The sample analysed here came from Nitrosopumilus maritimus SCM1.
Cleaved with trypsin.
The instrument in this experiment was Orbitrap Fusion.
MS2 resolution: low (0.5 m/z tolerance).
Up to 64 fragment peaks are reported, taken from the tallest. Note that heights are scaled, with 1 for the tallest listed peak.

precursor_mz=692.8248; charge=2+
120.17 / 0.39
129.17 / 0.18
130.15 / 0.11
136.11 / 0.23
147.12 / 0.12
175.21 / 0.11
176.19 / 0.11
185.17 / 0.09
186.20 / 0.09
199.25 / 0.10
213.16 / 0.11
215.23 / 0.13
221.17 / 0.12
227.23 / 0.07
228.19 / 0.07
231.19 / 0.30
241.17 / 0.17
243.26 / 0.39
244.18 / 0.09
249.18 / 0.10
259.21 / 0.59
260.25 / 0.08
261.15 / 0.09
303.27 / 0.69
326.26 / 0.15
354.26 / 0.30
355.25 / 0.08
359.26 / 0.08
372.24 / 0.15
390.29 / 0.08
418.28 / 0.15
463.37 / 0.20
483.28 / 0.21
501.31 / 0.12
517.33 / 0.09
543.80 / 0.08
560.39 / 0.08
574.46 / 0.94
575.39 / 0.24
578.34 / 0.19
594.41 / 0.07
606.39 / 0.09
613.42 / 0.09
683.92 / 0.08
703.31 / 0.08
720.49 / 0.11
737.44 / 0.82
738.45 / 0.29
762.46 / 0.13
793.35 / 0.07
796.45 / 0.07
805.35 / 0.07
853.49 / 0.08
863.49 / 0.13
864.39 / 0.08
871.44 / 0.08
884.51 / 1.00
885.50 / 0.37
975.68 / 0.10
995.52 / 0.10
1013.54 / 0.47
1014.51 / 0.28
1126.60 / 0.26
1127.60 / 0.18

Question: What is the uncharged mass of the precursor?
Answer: Result 1383.635 Da; calc: (m/z − 1.00728) × 2.

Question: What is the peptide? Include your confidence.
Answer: EELEFYGVDQR 99%

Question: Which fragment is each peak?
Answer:
884.51,y7
574.46,y5
737.44,y6
303.27,y2
259.21,b2
1013.54,y8
120.17,Imm-F
885.50,y7 13C
231.19,a2
354.26,b3-H2O
738.45,y6 13C
1014.51,y8 13C
1126.60,y9
575.39,y5 13C
136.11,Imm-Y
483.28,b4-H2O
1127.60,y9 13C
241.17,b2-H2O
372.24,b3
418.28,y3
501.31,b4
175.21,y1
995.52,y8-H2O
517.33,y4
683.92,prec-H2O 2+
793.35,b6-H2O

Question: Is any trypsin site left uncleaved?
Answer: There are none.

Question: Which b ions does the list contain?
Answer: b2, b3 and b4.